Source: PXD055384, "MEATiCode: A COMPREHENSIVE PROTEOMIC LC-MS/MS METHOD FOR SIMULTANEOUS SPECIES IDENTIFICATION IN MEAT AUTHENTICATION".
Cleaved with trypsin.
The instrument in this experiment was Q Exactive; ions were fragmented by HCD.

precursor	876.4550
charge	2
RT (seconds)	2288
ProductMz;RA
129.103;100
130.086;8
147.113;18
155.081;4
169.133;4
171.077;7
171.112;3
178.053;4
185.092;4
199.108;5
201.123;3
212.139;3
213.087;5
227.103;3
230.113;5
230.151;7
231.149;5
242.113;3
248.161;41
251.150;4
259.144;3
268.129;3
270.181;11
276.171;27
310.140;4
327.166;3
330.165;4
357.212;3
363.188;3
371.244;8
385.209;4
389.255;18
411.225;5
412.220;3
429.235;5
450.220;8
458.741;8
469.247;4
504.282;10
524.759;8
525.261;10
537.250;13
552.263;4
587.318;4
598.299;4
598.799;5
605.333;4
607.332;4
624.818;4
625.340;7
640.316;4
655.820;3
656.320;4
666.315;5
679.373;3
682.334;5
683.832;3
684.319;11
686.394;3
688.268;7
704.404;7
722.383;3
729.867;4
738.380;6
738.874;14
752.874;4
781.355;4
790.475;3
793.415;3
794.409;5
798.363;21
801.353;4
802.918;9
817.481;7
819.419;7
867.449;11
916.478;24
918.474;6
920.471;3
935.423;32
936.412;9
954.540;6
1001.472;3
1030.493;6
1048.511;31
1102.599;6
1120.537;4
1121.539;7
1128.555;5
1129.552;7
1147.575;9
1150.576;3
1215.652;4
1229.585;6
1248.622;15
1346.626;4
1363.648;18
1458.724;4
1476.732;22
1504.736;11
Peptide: FKLDTVLHNFSSDTK, very strong, 99%
Chemical formula: C79H122N20O25
Bonds covered: 14 of 14
Stretches of unproven order: none
Fragment annotation: y1-H2O (129.103) | y1-NH3 (130.086) | y1 (147.113) | int. TV (201.123) | y2-H2O (230.151) | y2 (248.161) | int. LH (251.150) | b2-NH3 (259.144) | b2 (276.171) | int. LDT (330.165) | int. KLD (357.212) | y3 (363.188) | b3-H2O (371.244) | b3 (389.255) | int. LDTV (429.235) | y4 (450.220) | b4 (504.282) | y9++ (524.759) | y9++ iso1 (525.261) | y5 (537.250) | b5-H2O (587.318) | b5 (605.333) | y11++ (624.818) | y6-H2O (666.315) | y12++ (682.334) | y6 (684.319) | b6-H2O (686.394) | b6 (704.404) | y13-H2O++ (729.867) | y13++ (738.874) | b13++ (752.874) | y7 (798.363) | y14++ (802.918) | b7 (817.481) | p-H2O++ (867.449) | y8 (935.423) | b8 (954.540) | y9-H2O (1030.493) | y9 (1048.511) | y10 (1147.575) | b10 (1215.652) | y11 (1248.622) | y12-NH3 (1346.626) | y12 (1363.648) | y13-H2O (1458.724) | y13 (1476.732) | b13 (1504.736)